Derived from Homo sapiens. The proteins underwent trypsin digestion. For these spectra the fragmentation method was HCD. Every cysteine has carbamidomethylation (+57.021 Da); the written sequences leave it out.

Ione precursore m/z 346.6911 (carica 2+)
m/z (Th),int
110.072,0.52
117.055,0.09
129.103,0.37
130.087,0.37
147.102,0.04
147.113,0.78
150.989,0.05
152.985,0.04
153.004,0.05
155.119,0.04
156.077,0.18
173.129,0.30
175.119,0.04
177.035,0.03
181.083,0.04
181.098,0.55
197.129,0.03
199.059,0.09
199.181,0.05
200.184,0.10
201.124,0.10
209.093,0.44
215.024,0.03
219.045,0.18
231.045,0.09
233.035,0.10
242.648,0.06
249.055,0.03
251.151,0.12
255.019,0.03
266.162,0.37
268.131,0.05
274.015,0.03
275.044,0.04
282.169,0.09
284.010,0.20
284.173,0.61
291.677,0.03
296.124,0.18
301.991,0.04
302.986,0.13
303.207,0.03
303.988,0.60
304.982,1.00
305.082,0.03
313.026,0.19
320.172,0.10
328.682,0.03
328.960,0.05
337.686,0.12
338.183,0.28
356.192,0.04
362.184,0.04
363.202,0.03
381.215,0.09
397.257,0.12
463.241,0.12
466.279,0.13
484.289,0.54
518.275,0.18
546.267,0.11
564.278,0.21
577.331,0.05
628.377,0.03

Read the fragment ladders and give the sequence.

The precursor is at m/z 346.6911, its charge is 2+, and its neutral mass is 691.368 Da.

y ions in order from the C-terminus, measured from water plus a proton (19.018):
y1 147.113: +128.095 = K
y2 284.173: +137.060 = H
y3 397.257: +113.084 = L/I
y4 484.289: +87.032 = S
How far from the last y ion to MH+? 208.09 = tentatively A + H, order unknown

b ions read from the N-terminal end; the starting point is a proton (1.007):
b2 209.093: +208.086 = tentatively A + H, order unknown
b3 296.124: +87.031 = S
b5 546.267: +250.143 = tentatively H + L/I, order unknown
Delta (MH+ - H2O - last b): 128.10 = K

So far the sequence reads [208.086]SLHK, with masses in place of the unread parts. I and L are not distinguished.

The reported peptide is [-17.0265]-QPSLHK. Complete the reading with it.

[-17.0265]-QP weighs 208.085, for the gap of 208.086.
The whole peptide comes to 691.365 Da, against 691.368 measured.

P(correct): 85%
Marked peaks:
m/z 110.072: imm H
m/z 129.103: y1-H2O
m/z 130.087: y1-NH3
m/z 147.113: y1
m/z 173.129: int. SL-CO
m/z 181.098: a2
m/z 201.124: int. SL
m/z 209.093: b2
m/z 242.648: y4^2+
m/z 251.151: int. LH
m/z 266.162: y2-H2O
m/z 268.131: a3
m/z 282.169: y5-H2O^2+
m/z 284.173: y2
m/z 296.124: b3
m/z 320.172: int. SLH-H2O
m/z 337.686: precursor-H2O^2+
m/z 338.183: int. SLH
m/z 397.257: y3
m/z 466.279: y4-H2O
m/z 484.289: y4
m/z 518.275: a5
m/z 546.267: b5